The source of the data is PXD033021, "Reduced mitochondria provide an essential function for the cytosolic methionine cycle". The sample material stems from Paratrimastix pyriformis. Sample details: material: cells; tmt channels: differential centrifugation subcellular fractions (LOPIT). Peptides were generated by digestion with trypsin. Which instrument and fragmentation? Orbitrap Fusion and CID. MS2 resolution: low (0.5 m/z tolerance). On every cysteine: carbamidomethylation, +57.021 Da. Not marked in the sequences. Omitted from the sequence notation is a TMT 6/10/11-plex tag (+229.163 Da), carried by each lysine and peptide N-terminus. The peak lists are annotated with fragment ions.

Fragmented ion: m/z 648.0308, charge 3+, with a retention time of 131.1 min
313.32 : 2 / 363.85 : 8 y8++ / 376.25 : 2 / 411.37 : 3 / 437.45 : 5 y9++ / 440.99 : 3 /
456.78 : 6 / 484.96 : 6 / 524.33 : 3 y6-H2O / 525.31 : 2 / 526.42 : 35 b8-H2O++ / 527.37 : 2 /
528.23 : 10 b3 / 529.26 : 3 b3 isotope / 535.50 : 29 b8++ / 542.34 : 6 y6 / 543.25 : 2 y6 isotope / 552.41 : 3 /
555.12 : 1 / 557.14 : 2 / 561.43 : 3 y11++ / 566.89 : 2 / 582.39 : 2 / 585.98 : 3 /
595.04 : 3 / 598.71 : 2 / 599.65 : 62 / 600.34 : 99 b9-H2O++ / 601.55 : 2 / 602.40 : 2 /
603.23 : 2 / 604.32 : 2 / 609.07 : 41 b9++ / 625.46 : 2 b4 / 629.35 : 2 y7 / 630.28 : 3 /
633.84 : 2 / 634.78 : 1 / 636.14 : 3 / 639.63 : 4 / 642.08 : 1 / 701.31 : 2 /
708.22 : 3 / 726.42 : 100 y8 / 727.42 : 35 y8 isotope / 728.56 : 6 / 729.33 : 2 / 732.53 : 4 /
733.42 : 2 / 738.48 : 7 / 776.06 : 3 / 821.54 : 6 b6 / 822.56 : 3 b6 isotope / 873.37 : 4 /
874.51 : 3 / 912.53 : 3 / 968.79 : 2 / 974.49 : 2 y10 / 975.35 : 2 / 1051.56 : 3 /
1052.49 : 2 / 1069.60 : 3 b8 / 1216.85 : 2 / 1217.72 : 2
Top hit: NALPPVFTFPSPGAAAR, 99%
Modified residues: only the fixed ones; Calculated mass: 1941.0675 Da; Precursor error: +1.6 ppm; Intensity explained: 69%; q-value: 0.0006; Source protein: HECT E3 ubiquitin ligase (PAPYR_1323, A0ABQ8UTH5); Position in protein: 3549-3565; Species: Paratrimastix pyriformis